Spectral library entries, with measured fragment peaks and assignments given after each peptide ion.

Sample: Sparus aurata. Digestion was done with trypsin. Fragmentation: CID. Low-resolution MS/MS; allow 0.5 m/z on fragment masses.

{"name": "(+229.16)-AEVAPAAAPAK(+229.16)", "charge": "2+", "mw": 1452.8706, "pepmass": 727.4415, "mass": [230.0, 272.2, 273.2, 301.1, 302.2, 343.3, 376.3, 377.4, 402.3, 428.4, 430.2, 431.3, 447.3, 456.4, 457.4, 501.3, 502.5, 526.5, 528.7, 529.4, 530.4, 531.4, 544.5, 545.4, 546.4, 571.4, 572.4, 573.3, 600.4, 601.4, 602.4, 615.5, 616.6, 648.6, 649.7, 667.6, 686.4, 687.6, 697.6, 704.6, 710.0, 710.7, 711.6, 718.7, 719.4, 757.5, 768.5, 769.6, 836.6, 839.5, 840.5, 854.5, 855.6, 856.5, 907.6, 909.2, 910.5, 911.5, 912.5, 925.6, 926.6, 927.7, 1024.6, 1025.5, 1026.5, 1078.5, 1079.5, 1153.6, 1154.6, 1224.6, 1225.4, 1295.8, 1296.8, 1297.6, 1298.7, 1299.7], "i": [5, 1, 2, 6, 1, 3, 12, 2, 2, 1, 34, 4, 1, 7, 2, 6, 1, 2, 3, 41, 12, 2, 47, 16, 1, 6, 5, 1, 100, 25, 4, 16, 6, 2, 3, 3, 8, 2, 2, 1, 2, 4, 1, 9, 1, 2, 9, 2, 1, 21, 8, 75, 34, 7, 1, 1, 35, 17, 4, 28, 11, 3, 11, 4, 2, 4, 3, 6, 3, 4, 2, 3, 6, 7, 5, 3], "annotation": ["", "", "a1", "b1", "", "", "y1", "y1 isotope", "a2", "", "b2", "b2 isotope", "y2", "", "", "a3", "", "", "", "b3", "b3 isotope", "", "y3", "y3 isotope", "", "", "", "", "b4", "b4 isotope", "", "y4", "y4 isotope", "", "", "", "y5", "y5 isotope", "", "", "", "", "", "precursor-H2O++", "", "y6", "b6", "b6 isotope", "", "b7", "b7 isotope", "y7", "y7 isotope", "", "", "", "b8", "b8 isotope", "", "y8", "y8 isotope", "", "y9", "y9 isotope", "", "b10", "b10 isotope", "", "", "", "", "", "", "", "", ""]}
P(correct): 99%

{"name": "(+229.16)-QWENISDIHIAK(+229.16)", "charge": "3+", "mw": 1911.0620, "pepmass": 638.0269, "mass": [223.1, 234.1, 251.1, 252.1, 349.4, 350.5, 358.3, 364.3, 376.3, 377.4, 405.8, 406.5, 436.7, 447.4, 448.3, 449.5, 450.8, 451.5, 485.5, 506.7, 507.6, 542.6, 543.6, 546.4, 551.8, 559.7, 560.4, 561.5, 562.6, 570.6, 595.9, 608.5, 620.5, 621.3, 626.7, 631.8, 632.4, 654.8, 663.0, 664.1, 667.8, 668.5, 673.4, 674.3, 677.1, 678.0, 679.3, 697.5, 698.6, 699.9, 713.1, 719.5, 720.6, 723.7, 724.7, 733.4, 734.3, 735.4, 769.2, 770.2, 778.2, 779.2, 787.5, 788.4, 789.4, 822.6, 876.8, 878.1, 878.8, 879.6, 881.3, 900.4, 901.5, 925.6, 987.6, 1084.8, 1101.9, 1102.6, 1103.6, 1104.6, 1215.5, 1216.6, 1217.7, 1218.7], "i": [2, 2, 10, 2, 19, 2, 1, 6, 20, 2, 26, 12, 2, 100, 19, 5, 5, 1, 1, 2, 1, 1, 1, 1, 3, 6, 45, 14, 3, 1, 2, 1, 3, 1, 1, 4, 20, 2, 7, 2, 1, 2, 3, 1, 89, 23, 2, 14, 4, 1, 2, 4, 2, 1, 3, 75, 62, 1, 31, 5, 2, 2, 6, 2, 1, 1, 1, 3, 2, 6, 2, 5, 1, 1, 1, 1, 6, 36, 18, 7, 33, 17, 4, 1], "annotation": ["", "", "", "", "y4++", "", "", "", "y1", "y1 isotope", "y5++", "", "", "y2", "y2 isotope", "", "", "", "", "", "", "", "", "", "b7++", "", "y3", "y3 isotope", "", "", "", "", "y9++", "", "", "", "precursor-H2O+++", "", "", "", "", "", "b3", "b3 isotope", "b9++", "", "", "y4", "y4 isotope", "", "", "", "", "", "", "b10++", "", "", "b11++", "", "", "", "b4", "b4 isotope", "", "", "", "", "", "", "", "b5", "b5 isotope", "", "", "", "", "b7", "b7 isotope", "", "b8", "b8 isotope", "", ""]}
P(correct): 99%

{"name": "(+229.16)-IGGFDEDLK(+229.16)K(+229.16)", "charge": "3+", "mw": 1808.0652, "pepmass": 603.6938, "mass": [230.2, 315.4, 343.2, 367.1, 376.3, 424.0, 425.0, 472.4, 481.6, 482.7, 536.4, 537.1, 545.3, 546.1, 547.1, 551.5, 552.4, 576.5, 597.8, 598.8, 689.7, 690.7, 692.6, 705.5, 706.2, 717.5, 718.7, 719.4, 720.5, 721.6, 726.4, 734.2, 735.1, 761.1, 790.4, 791.1, 791.7, 817.8, 818.6, 819.3, 820.1, 826.5, 827.1, 827.9, 828.7, 829.5, 846.8, 848.4, 849.5, 962.9, 963.5, 964.5, 965.5], "i": [6, 2, 4, 1, 4, 100, 8, 1, 11, 2, 1, 7, 4, 52, 4, 3, 3, 2, 6, 1, 2, 1, 3, 2, 2, 6, 3, 21, 10, 1, 2, 24, 3, 2, 5, 5, 3, 6, 3, 5, 2, 20, 15, 40, 21, 2, 1, 3, 1, 3, 23, 13, 3], "annotation": ["", "", "b1", "", "y1", "y3++", "", "", "y4++", "", "", "", "", "y5++", "", "", "", "", "precursor-H2O+++", "", "", "", "", "y8++", "", "b9++", "", "b5", "b5 isotope", "", "", "y9++", "", "", "", "", "", "", "", "", "", "", "", "", "", "", "", "b6", "b6 isotope", "", "b7", "b7 isotope", ""]}
P(correct): 99%